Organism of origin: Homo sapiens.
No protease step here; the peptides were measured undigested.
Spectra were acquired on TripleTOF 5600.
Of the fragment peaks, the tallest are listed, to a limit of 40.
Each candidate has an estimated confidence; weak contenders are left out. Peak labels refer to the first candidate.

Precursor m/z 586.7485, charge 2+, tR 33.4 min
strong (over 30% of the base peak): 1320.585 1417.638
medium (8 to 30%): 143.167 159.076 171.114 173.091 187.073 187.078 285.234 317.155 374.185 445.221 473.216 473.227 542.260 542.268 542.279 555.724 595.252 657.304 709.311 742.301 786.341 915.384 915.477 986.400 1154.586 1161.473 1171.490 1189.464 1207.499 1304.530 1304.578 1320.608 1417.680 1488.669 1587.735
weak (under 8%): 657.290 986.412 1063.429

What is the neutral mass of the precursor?
Using (m/z − 1.00728) × 2, the mass is 1171.482 Da.

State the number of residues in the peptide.
Residues: 11.

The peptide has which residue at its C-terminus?
Phenylalanine, written F.

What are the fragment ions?
159.076 a2, 187.073 b2, 374.185 y3, 445.221 y4, 542.268 y5, 657.304 y6, 786.341 y7, 915.384 y8, 986.412 y9

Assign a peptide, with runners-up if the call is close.
GEAEEDPAHAF (prob. 0.99)

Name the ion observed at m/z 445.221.
Assignment for m/z 445.221: y4, i.e. the last 4 residues (AHAF), charge 1+.